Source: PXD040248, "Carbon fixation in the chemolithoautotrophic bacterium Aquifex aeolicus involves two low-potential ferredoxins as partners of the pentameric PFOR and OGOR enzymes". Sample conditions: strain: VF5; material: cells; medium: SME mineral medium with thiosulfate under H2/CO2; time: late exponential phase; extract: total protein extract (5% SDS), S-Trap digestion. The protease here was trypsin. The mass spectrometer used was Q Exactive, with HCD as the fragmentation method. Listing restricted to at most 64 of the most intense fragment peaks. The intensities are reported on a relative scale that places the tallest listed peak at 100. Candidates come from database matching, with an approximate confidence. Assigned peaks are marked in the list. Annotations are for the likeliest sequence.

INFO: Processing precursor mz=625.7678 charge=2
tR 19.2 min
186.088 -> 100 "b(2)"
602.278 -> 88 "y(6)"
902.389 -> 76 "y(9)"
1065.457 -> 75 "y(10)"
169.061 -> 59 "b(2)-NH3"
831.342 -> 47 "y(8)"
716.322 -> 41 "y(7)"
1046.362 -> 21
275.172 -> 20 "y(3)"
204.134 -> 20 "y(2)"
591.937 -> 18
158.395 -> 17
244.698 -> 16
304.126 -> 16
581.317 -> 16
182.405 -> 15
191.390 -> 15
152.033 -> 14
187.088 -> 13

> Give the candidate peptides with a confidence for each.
{"GQYADNPDDAGK": "very strong"}